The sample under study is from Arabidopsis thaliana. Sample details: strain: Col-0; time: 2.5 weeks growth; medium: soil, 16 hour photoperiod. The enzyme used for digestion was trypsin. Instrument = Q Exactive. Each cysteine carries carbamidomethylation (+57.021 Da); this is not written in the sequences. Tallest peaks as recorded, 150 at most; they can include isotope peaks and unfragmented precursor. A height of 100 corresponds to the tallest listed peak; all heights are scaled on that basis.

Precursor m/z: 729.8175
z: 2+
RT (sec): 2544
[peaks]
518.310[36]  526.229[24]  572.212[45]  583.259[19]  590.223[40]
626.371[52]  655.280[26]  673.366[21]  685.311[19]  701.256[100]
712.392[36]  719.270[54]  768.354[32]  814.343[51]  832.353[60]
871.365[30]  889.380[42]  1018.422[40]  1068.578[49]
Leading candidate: EGM(+15.99)AGQELGEQFF
Confidence in the match: strong
Bond coverage: 5 of 12
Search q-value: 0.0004
Observed mass: 1457.620 Da
Peaks accounted for: b6-CH4SO at 526.229, b6-H2O at 572.212, b6 at 590.223, b7-H2O at 701.256, b7 at 719.270, b8-CH4SO at 768.354, b8-H2O at 814.343, b8 at 832.353, b9-H2O at 871.365, b9 at 889.380, b10 at 1018.422